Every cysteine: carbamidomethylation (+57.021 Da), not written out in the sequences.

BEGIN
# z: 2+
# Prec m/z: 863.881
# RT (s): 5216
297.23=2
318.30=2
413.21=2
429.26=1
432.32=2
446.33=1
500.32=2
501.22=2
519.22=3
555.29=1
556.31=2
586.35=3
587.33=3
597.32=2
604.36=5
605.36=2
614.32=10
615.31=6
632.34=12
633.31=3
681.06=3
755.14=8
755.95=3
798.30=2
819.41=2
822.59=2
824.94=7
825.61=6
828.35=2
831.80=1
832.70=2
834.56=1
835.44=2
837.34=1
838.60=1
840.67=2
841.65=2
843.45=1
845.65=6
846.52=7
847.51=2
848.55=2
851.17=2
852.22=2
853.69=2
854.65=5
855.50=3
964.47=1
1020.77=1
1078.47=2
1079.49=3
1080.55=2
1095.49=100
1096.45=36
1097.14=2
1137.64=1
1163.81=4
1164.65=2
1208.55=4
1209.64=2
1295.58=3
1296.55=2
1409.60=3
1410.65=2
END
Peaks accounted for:
555.29 → y4
1095.49 → y9
1208.55 → y10 +L
1295.58 → y11 +S
1409.60 → y12 +N
318.30 → b2 +MW
432.32 → b3 +N
519.22 → b4 +S
632.34 → b5 +L
501.22 → b4-H2O
614.32 → b5-H2O
604.36 → a5
633.31 → b5 13C
1096.45 → y9 13C
1209.64 → y10 13C
1296.55 → y11 13C
1410.65 → y12 13C
Putative peptide: MWNSLPENEANMYK, 99%
Molecular formula: C75H111N19O24S2 | Measured neutral mass: 1725.747 Da | Order taken from the database: M1-W2, P6-A10, N11-K14

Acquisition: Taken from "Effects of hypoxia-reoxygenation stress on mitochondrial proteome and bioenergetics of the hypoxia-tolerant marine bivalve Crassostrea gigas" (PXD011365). Organism of origin: Magallana gigas. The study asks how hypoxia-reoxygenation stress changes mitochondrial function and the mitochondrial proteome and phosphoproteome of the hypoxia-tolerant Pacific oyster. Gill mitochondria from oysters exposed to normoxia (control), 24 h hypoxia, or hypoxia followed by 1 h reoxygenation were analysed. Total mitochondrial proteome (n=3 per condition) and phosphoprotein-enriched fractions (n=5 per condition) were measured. The digesting enzyme was trypsin. Tandem mass spectra were obtained by CID. Fragments were measured at unit resolution, so match them within 0.5 m/z.